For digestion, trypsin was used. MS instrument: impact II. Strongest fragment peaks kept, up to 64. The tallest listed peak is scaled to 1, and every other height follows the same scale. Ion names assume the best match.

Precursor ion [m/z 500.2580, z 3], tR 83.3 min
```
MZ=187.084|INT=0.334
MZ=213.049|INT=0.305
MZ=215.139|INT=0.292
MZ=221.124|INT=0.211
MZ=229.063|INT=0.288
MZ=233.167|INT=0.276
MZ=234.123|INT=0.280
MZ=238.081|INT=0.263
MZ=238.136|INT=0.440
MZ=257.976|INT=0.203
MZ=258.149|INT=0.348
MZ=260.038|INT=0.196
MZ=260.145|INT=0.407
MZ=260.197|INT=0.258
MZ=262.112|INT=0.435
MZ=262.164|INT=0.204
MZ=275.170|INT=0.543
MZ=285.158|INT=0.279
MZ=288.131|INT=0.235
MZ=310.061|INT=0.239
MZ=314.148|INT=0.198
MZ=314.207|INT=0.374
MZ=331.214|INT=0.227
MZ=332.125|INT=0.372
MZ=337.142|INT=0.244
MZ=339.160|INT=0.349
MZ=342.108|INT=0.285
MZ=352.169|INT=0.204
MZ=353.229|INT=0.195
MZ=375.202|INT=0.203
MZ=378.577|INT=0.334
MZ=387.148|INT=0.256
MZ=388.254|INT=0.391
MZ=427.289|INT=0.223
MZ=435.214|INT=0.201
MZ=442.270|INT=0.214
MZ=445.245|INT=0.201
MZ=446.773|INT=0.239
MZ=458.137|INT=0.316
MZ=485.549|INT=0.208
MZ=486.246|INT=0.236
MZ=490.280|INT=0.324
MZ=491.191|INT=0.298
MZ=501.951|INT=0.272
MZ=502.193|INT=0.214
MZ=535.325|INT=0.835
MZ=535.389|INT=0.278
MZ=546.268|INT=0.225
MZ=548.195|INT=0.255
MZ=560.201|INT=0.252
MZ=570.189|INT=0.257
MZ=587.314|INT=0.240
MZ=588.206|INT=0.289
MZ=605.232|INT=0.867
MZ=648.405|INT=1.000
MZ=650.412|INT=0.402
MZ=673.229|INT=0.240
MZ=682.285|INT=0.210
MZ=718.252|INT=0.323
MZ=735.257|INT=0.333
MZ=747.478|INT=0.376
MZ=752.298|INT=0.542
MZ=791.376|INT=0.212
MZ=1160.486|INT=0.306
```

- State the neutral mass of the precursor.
  It is 1497.752 Da, since (m/z − 1.00728) × 3 gives that value.

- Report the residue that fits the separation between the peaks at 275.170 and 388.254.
  The gap amounts to 113.084; the matching residue is leucine or isoleucine (L/I) at residue mass 113.084.

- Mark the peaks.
  a2: 234.123
y2-NH3: 258.149
y2: 275.170
y3: 388.254
b4: 491.191
y4: 535.325
b5-NH3: 588.206
b5: 605.232
y5: 648.405
y6: 747.478
b6: 752.298

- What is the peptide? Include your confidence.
  #1 NFNDNFVLFLQK: 0.99

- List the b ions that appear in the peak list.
  b4, b5 and b6.

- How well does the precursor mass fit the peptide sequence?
  That is an error of -6.3 ppm, since the calculated m/z is 500.2611.

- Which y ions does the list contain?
  y2, y3, y4, y5 and y6.

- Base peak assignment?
  Peak at m/z 648.405, assigned y5: the last 5 residues (LFLQK), charge 1+.